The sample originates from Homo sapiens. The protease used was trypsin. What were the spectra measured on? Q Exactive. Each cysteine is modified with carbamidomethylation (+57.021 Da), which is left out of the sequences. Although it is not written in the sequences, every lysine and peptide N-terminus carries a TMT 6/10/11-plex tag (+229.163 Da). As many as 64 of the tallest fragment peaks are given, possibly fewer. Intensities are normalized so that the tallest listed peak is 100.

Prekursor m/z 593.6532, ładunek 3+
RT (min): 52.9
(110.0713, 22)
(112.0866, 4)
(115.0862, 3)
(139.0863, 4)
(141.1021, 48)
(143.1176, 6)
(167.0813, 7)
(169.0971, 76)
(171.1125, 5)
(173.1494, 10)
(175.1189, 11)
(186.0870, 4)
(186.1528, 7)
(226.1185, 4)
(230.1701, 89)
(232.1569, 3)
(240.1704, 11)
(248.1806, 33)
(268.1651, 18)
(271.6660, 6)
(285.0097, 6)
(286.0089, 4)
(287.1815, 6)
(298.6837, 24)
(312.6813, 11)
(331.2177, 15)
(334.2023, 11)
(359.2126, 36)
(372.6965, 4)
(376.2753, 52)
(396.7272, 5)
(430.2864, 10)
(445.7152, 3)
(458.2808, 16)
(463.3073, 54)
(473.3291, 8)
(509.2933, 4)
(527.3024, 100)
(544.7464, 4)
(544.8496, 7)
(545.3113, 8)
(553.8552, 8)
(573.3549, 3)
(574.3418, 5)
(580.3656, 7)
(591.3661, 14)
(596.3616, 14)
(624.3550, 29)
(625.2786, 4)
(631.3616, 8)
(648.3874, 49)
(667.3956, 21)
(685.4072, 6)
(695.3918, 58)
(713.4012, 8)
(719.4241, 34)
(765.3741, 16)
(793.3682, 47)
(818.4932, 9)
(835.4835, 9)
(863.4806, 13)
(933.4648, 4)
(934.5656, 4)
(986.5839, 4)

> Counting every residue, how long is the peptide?
Residue count: 13.

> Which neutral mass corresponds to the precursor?
1777.938 Da; that is (m/z − 1.00728) times 3.

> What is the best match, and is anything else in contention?
EVS(+79.97)PAPAVAGQSK, 0.99

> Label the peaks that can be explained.
y1 +K (376.2753), y2 +S (463.3073), y2²⁺ (232.1569), y3 +Q (591.3661), y4 +G (648.3874), y5 +A (719.4241), y6 +V (818.4932), y8 +PA (986.5839), b1 +E (359.2126), b2 +V (458.2808), b3 +S(+79.97) (625.2786), b5 +PA (793.3682), y3-H2O (573.3549), y3-NH3 (574.3418), y3-H2O²⁺ (287.1815), y4-NH3 (631.3616), b3-H3PO4 (527.3024), b4-H3PO4 (624.3550), b5-H3PO4 (695.3918), b7-H3PO4 (863.4806), a1 (331.2177), a2 (430.2864), a5 (765.3741), int PA-CO (141.1021), int AV-CO (143.1176), int PA (169.0971), int AV (171.1125), int GQ (186.0870), int PAV (268.1651), tag ion (230.1701)

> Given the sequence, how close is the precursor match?
The deviation from the calculated m/z of 593.6533 is -0.2 ppm.

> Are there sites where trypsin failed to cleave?
It has none.

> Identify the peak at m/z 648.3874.
The peak at m/z 648.3874 belongs to y4, i.e. the last 4 residues (GQSK), charge 1+.

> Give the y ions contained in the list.
y1, y2, y3, y4, y5, y6 and y8.